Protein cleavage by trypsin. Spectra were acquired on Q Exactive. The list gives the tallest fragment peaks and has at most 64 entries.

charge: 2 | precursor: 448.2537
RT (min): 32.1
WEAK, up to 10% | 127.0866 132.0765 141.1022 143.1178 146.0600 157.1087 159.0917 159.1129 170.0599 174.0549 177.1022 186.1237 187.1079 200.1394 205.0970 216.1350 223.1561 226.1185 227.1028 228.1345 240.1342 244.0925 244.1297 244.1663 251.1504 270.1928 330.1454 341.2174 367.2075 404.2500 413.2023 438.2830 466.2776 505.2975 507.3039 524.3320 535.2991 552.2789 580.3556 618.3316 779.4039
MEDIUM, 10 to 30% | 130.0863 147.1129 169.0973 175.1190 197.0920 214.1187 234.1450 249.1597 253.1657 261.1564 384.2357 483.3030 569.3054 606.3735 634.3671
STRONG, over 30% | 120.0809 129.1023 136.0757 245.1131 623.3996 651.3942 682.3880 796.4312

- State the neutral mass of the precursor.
  M = (m/z − 1.00728) × 2 = 894.493 Da.

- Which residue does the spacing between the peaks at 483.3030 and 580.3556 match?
  A residue mass of 97.0528, that of proline (P), matches the observed gap of 97.0526.

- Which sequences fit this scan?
  VNIRPAPE 0.99

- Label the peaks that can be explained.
  186.12 a2, 197.09 b2-NH3, 214.12 b2, 227.10 y2-H2O, 245.11 y2, 384.24 int. NIR, 413.20 y4, 438.28 int. IRPA, 466.28 b4-NH3, 483.30 b4, 552.28 y5-NH3, 569.31 y5, 580.36 b5, 623.40 a6, 634.37 b6-NH3, 651.39 b6, 682.39 y6, 779.40 y7-NH3, 796.43 y7